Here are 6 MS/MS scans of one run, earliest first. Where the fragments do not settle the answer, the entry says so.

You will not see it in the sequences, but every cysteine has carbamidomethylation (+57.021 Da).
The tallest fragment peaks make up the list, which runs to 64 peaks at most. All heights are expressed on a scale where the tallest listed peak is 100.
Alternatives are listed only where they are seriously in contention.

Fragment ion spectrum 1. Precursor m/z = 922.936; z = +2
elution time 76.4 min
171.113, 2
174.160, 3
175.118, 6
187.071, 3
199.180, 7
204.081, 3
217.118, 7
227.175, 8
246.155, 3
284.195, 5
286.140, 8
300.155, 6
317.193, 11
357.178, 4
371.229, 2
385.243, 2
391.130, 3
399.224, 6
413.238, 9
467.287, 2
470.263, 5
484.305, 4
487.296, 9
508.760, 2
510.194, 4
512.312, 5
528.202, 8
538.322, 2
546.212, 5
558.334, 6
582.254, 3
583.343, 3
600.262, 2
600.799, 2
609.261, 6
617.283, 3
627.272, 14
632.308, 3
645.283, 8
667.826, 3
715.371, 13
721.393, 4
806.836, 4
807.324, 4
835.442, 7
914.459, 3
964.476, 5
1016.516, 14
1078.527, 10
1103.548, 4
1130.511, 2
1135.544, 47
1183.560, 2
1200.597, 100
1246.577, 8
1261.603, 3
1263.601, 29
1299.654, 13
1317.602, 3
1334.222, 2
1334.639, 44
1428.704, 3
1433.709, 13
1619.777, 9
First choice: GGSAGSEVPSPGFPENLSR
Estimated confidence: 90%
Explained intensity: 37% | Measured neutral mass: 1843.857 Da
Explained peaks:
171.113, 2 <?>
174.160, 3 <?>
175.118, 6 <y1>
187.071, 3 <?>
199.180, 7 <?>
204.081, 3 <?>
217.118, 7 <?>
227.175, 8 <?>
246.155, 3 <?>
284.195, 5 <?>
286.140, 8 <?>
300.155, 6 <?>
317.193, 11 <?>
357.178, 4 <internal-ENL>
371.229, 2 <?>
385.243, 2 <?>
391.130, 3 <?>
399.224, 6 <?>
413.238, 9 <?>
467.287, 2 <?>
470.263, 5 <?>
484.305, 4 <?>
487.296, 9 <?>
508.760, 2 <y9²⁺>
510.194, 4 <?>
512.312, 5 <?>
528.202, 8 <b7-H2O>
538.322, 2 <?>
546.212, 5 <b7>
558.334, 6 <?>
582.254, 3 <?>
583.343, 3 <?>
600.262, 2 <?>
600.799, 2 <y11²⁺>
609.261, 6 <?>
617.283, 3 <a8>
627.272, 14 <b8-H2O>
632.308, 3 <?>
645.283, 8 <b8>
667.826, 3 <?>
715.371, 13 <y6>
721.393, 4 <?>
806.836, 4 <?>
807.324, 4 <?>
835.442, 7 <?>
914.459, 3 <?>
964.476, 5 <?>
1016.516, 14 <y9>
1078.527, 10 <?>
1103.548, 4 <y10>
1130.511, 2 <b13>
1135.544, 47 <?>
1183.560, 2 <y11-NH3>
1200.597, 100 <y11>
1246.577, 8 <?>
1261.603, 3 <?>
1263.601, 29 <?>
1299.654, 13 <y12>
1317.602, 3 <?>
1334.222, 2 <?>
1334.639, 44 <?>
1428.704, 3 <y13>
1433.709, 13 <?>
1619.777, 9 <?>
Probably co-isolated: LLGEVAQGNENYAGIAAR [z=2] - b2 227.175, y2 246.155, b3 284.195, y3 317.193, b4 413.238, y5 487.296, y6 558.334, b6 583.343, y7 721.393, y8 835.442, y9 964.476, y10 1078.527, y11 1135.544, y12 1263.601, y13 1334.639, y14 1433.709, y16 1619.777

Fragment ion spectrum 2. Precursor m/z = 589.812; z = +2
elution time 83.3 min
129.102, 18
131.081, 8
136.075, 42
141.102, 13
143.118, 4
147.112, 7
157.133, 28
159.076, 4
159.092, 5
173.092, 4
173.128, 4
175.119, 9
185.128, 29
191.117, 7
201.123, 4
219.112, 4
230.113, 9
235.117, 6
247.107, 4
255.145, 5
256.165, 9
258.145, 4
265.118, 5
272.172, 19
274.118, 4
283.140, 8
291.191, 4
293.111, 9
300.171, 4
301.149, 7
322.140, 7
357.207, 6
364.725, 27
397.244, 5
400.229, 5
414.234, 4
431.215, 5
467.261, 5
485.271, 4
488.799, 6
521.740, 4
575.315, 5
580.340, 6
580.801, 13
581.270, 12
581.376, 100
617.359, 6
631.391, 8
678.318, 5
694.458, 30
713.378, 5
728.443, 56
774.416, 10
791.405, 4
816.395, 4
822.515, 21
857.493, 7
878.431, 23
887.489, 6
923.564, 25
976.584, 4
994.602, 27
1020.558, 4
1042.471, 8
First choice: SAYEPPVLFR
Estimated confidence: 99%
Explained intensity: 23% | Measured neutral mass: 1177.609 Da
Explained peaks:
129.102, 18 <?>
131.081, 8 <a2>
136.075, 42 <imm. Y>
141.102, 13 <?>
143.118, 4 <?>
147.112, 7 <?>
157.133, 28 <?>
159.076, 4 <b2>
159.092, 5 <?>
173.092, 4 <?>
173.128, 4 <?>
175.119, 9 <y1>
185.128, 29 <?>
191.117, 7 <?>
201.123, 4 <?>
219.112, 4 <?>
230.113, 9 <?>
235.117, 6 <?>
247.107, 4 <?>
255.145, 5 <?>
256.165, 9 <?>
258.145, 4 <?>
265.118, 5 <?>
272.172, 19 <?>
274.118, 4 <?>
283.140, 8 <?>
291.191, 4 <?>
293.111, 9 <?>
300.171, 4 <?>
301.149, 7 <?>
322.140, 7 <b3>
357.207, 6 <?>
364.725, 27 <y6²⁺>
397.244, 5 <?>
400.229, 5 <?>
414.234, 4 <?>
431.215, 5 <?>
467.261, 5 <?>
485.271, 4 <?>
488.799, 6 <?>
521.740, 4 <?>
575.315, 5 <?>
580.340, 6 <?>
580.801, 13 <?>
581.270, 12 <?>
581.376, 100 <?>
617.359, 6 <?>
631.391, 8 <y5>
678.318, 5 <?>
694.458, 30 <?>
713.378, 5 <?>
728.443, 56 <y6>
774.416, 10 <?>
791.405, 4 <?>
816.395, 4 <?>
822.515, 21 <?>
857.493, 7 <y7>
878.431, 23 <?>
887.489, 6 <?>
923.564, 25 <?>
976.584, 4 <?>
994.602, 27 <?>
1020.558, 4 <y8>
1042.471, 8 <?>
Probably co-isolated: ALATQLPVLPR [z=2] - b2 185.128, b3 256.165, y2 272.172, b5 485.271, y5 581.376, y6 694.458, y7 822.515, y8 923.564, y9 994.602

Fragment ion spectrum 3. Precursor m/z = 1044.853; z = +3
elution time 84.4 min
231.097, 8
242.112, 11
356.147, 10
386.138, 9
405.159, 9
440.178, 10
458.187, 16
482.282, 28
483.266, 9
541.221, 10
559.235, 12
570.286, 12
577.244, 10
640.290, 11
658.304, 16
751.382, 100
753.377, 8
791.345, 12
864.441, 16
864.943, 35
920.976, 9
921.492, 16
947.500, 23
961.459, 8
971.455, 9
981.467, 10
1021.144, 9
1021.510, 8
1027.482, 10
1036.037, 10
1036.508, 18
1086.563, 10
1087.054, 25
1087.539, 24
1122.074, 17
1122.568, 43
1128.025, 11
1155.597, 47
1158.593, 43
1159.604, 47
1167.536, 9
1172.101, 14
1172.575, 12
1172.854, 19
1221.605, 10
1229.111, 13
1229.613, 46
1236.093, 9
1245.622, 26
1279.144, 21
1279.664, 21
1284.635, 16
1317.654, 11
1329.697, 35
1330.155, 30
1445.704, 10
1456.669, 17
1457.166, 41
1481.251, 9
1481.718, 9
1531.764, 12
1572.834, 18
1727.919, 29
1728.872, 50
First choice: ATSSETVDVATTELPVSQASPNPVPGDGLHR
Estimated confidence: 90%
Explained intensity: 41% | Measured neutral mass: 3131.537 Da
Explained peaks:
231.097, 8 <?>
242.112, 11 <b3-H2O>
356.147, 10 <?>
386.138, 9 <?>
405.159, 9 <internal-TSSE>
440.178, 10 <?>
458.187, 16 <b5-H2O>
482.282, 28 <y4>
483.266, 9 <?>
541.221, 10 <?>
559.235, 12 <b6-H2O>
570.286, 12 <internal-PVSQAS>
577.244, 10 <b6>
640.290, 11 <?>
658.304, 16 <b7-H2O>
751.382, 100 <y7>
753.377, 8 <?>
791.345, 12 <b8>
864.441, 16 <y17²⁺>
864.943, 35 <?>
920.976, 9 <y18²⁺>
921.492, 16 <?>
947.500, 23 <y9>
961.459, 8 <b10>
971.455, 9 <?>
981.467, 10 <?>
1021.144, 9 <?>
1021.510, 8 <?>
1027.482, 10 <?>
1036.037, 10 <y20²⁺>
1036.508, 18 <?>
1086.563, 10 <y21²⁺>
1087.054, 25 <?>
1087.539, 24 <?>
1122.074, 17 <y22²⁺>
1122.568, 43 <y22²⁺ M+1>
1128.025, 11 <?>
1155.597, 47 <?>
1158.593, 43 <y11>
1159.604, 47 <y11 M+1>
1167.536, 9 <?>
1172.101, 14 <?>
1172.575, 12 <?>
1172.854, 19 <?>
1221.605, 10 <?>
1229.111, 13 <y24²⁺>
1229.613, 46 <?>
1236.093, 9 <?>
1245.622, 26 <y12>
1279.144, 21 <?>
1279.664, 21 <?>
1284.635, 16 <?>
1317.654, 11 <?>
1329.697, 35 <?>
1330.155, 30 <?>
1445.704, 10 <?>
1456.669, 17 <?>
1457.166, 41 <?>
1481.251, 9 <?>
1481.718, 9 <?>
1531.764, 12 <y15>
1572.834, 18 <?>
1727.919, 29 <?>
1728.872, 50 <?>

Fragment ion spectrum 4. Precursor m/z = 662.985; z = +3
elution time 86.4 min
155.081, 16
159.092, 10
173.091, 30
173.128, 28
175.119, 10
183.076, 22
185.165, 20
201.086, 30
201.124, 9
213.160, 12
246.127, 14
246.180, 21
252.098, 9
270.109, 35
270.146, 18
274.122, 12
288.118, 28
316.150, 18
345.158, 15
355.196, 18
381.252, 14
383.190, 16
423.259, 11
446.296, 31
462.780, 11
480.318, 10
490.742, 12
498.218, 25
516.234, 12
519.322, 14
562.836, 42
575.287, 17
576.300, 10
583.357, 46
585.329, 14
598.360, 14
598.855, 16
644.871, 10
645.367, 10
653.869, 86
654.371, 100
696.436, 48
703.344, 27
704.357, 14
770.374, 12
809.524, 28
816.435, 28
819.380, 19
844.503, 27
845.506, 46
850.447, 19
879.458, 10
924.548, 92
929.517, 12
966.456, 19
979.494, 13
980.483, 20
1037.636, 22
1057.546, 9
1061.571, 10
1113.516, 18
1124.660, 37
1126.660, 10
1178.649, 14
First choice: VNEDSGDTPGEDAVVILEK
Estimated confidence: 60%
Measured neutral mass: 1985.933 Da
Explained peaks:
155.081, 16 <?>
159.092, 10 <?>
173.091, 30 <?>
173.128, 28 <?>
175.119, 10 <?>
183.076, 22 <?>
185.165, 20 <?>
201.086, 30 <?>
201.124, 9 <?>
213.160, 12 <?>
246.127, 14 <?>
246.180, 21 <?>
252.098, 9 <?>
270.109, 35 <?>
270.146, 18 <?>
274.122, 12 <?>
288.118, 28 <?>
316.150, 18 <?>
345.158, 15 <?>
355.196, 18 <?>
381.252, 14 <?>
383.190, 16 <?>
423.259, 11 <?>
446.296, 31 <?>
462.780, 11 <?>
480.318, 10 <?>
490.742, 12 <?>
498.218, 25 <?>
516.234, 12 <?>
519.322, 14 <?>
562.836, 42 <?>
575.287, 17 <?>
576.300, 10 <?>
583.357, 46 <?>
585.329, 14 <y11²⁺>
598.360, 14 <?>
598.855, 16 <?>
644.871, 10 <?>
645.367, 10 <?>
653.869, 86 <?>
654.371, 100 <?>
696.436, 48 <?>
703.344, 27 <?>
704.357, 14 <?>
770.374, 12 <?>
809.524, 28 <?>
816.435, 28 <?>
819.380, 19 <?>
844.503, 27 <?>
845.506, 46 <?>
850.447, 19 <?>
879.458, 10 <?>
924.548, 92 <?>
929.517, 12 <?>
966.456, 19 <?>
979.494, 13 <?>
980.483, 20 <?>
1037.636, 22 <?>
1057.546, 9 <?>
1061.571, 10 <?>
1113.516, 18 <?>
1124.660, 37 <?>
1126.660, 10 <?>
1178.649, 14 <?>
Probably co-isolated: EASIDILHSIVK [z=2] - b2 201.086, y2 246.180, b3 288.118, y4 446.296, b5 516.234, y5 583.357, y6 696.436, y7 809.524, b8 879.458, y8 924.548, y9 1037.636, y10 1124.660, b11 1178.649

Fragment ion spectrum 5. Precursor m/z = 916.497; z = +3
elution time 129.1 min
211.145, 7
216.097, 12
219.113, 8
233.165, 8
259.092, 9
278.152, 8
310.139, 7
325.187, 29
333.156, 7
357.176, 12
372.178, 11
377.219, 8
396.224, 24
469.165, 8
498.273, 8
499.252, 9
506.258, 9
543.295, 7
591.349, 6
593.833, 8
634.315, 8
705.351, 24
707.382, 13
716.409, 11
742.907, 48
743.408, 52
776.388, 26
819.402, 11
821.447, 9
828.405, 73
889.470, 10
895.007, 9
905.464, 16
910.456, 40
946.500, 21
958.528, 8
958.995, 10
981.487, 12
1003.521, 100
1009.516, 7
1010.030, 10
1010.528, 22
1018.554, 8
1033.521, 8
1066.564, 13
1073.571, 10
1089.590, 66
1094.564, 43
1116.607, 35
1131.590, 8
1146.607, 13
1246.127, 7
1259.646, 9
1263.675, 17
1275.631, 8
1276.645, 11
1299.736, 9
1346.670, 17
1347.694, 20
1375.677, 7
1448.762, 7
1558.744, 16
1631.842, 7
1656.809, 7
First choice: KLSYVAAGDLAPINAFIGGLAAQEVMK
Estimated confidence: 99%
Explained intensity: 55% | Protein match: Ubiquitin-like modifier-activating enzyme 1 (Uba1, G3IBG3) | Measured neutral mass: 2746.469 Da
Explained peaks:
211.145, 7 <internal-PI>
216.097, 12 <?>
219.113, 8 <internal-AF>
233.165, 8 <?>
259.092, 9 <?>
278.152, 8 <y2>
310.139, 7 <?>
325.187, 29 <internal-PIN>
333.156, 7 <internal-NAF>
357.176, 12 <?>
372.178, 11 <?>
377.219, 8 <y3>
396.224, 24 <internal-APIN>
469.165, 8 <?>
498.273, 8 <?>
499.252, 9 <?>
506.258, 9 <y4>
543.295, 7 <internal-PINAF>
591.349, 6 <b5>
593.833, 8 <b12²⁺>
634.315, 8 <y5>
705.351, 24 <y6>
707.382, 13 <b14²⁺>
716.409, 11 <b7-NH3>
742.907, 48 <b15²⁺>
743.408, 52 <b15²⁺ M+1>
776.388, 26 <y7>
819.402, 11 <?>
821.447, 9 <y16-NH3²⁺>
828.405, 73 <?>
889.470, 10 <y8>
895.007, 9 <?>
905.464, 16 <b9>
910.456, 40 <?>
946.500, 21 <y9>
958.528, 8 <?>
958.995, 10 <?>
981.487, 12 <?>
1003.521, 100 <y10>
1009.516, 7 <?>
1010.030, 10 <?>
1010.528, 22 <?>
1018.554, 8 <b10>
1033.521, 8 <?>
1066.564, 13 <?>
1073.571, 10 <?>
1089.590, 66 <b11>
1094.564, 43 <?>
1116.607, 35 <y11>
1131.590, 8 <?>
1146.607, 13 <?>
1246.127, 7 <?>
1259.646, 9 <?>
1263.675, 17 <y12>
1275.631, 8 <?>
1276.645, 11 <?>
1299.736, 9 <b13>
1346.670, 17 <?>
1347.694, 20 <?>
1375.677, 7 <?>
1448.762, 7 <y14>
1558.744, 16 <?>
1631.842, 7 <?>
1656.809, 7 <?>
Probably co-isolated: AGLDITHICLPPDSGEDEIVDEILK [z=3] - b4 357.176, y9 1073.571, b10 1094.564, y12 1346.670, y14 1558.744

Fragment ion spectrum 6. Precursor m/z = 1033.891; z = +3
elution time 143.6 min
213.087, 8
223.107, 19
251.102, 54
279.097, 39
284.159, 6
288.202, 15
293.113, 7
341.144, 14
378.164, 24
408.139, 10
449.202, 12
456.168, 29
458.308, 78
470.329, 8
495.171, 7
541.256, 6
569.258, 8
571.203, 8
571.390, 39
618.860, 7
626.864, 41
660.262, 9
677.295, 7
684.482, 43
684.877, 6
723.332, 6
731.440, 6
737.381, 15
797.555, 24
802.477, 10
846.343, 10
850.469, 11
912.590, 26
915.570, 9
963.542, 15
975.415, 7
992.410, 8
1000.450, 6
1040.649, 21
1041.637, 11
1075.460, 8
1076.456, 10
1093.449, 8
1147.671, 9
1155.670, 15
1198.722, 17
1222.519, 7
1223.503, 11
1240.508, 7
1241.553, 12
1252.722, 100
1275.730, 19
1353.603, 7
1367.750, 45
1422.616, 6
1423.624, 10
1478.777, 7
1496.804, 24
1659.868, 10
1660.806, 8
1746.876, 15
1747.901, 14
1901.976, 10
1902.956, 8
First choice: ADVYLVELLYHVEELDPSVLANFPLLK
Estimated confidence: 60%
Measured neutral mass: 3098.651 Da
Explained peaks:
213.087, 8 <?>
223.107, 19 <?>
251.102, 54 <?>
279.097, 39 <?>
284.159, 6 <?>
288.202, 15 <?>
293.113, 7 <?>
341.144, 14 <?>
378.164, 24 <?>
408.139, 10 <?>
449.202, 12 <b4>
456.168, 29 <?>
458.308, 78 <?>
470.329, 8 <y4>
495.171, 7 <?>
541.256, 6 <?>
569.258, 8 <?>
571.203, 8 <?>
571.390, 39 <?>
618.860, 7 <?>
626.864, 41 <?>
660.262, 9 <?>
677.295, 7 <?>
684.482, 43 <?>
684.877, 6 <?>
723.332, 6 <?>
731.440, 6 <y6>
737.381, 15 <?>
797.555, 24 <?>
802.477, 10 <y7>
846.343, 10 <?>
850.469, 11 <?>
912.590, 26 <?>
915.570, 9 <y8>
963.542, 15 <?>
975.415, 7 <?>
992.410, 8 <?>
1000.450, 6 <?>
1040.649, 21 <?>
1041.637, 11 <?>
1075.460, 8 <?>
1076.456, 10 <?>
1093.449, 8 <?>
1147.671, 9 <?>
1155.670, 15 <?>
1198.722, 17 <y11>
1222.519, 7 <?>
1223.503, 11 <?>
1240.508, 7 <?>
1241.553, 12 <?>
1252.722, 100 <?>
1275.730, 19 <?>
1353.603, 7 <?>
1367.750, 45 <?>
1422.616, 6 <?>
1423.624, 10 <?>
1478.777, 7 <?>
1496.804, 24 <?>
1659.868, 10 <?>
1660.806, 8 <?>
1746.876, 15 <?>
1747.901, 14 <?>
1901.976, 10 <b16>
1902.956, 8 <?>
Probably co-isolated: DYVANGGWETFLSYEDPDQDILIGLLR [z=3] - b2 279.097, y2 288.202, b3 378.164, y4 458.308, y5 571.390, y7 797.555, y8 912.590, b9 992.410, y9 1040.649, b10 1093.449, y10 1155.670, y11 1252.722, b12 1353.603, y12 1367.750, y15 1746.876

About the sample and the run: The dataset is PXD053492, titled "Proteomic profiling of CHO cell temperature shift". Source species: Cricetulus griseus. Conditions of this sample: strain: CHO-K1 (monoclonal antibody producing); material: cells; medium: SFM-II; treatment: temperature shift to 31 °C. Enzyme used for proteolysis: trypsin. Fragmentation by HCD; spectra measured on Orbitrap Eclipse.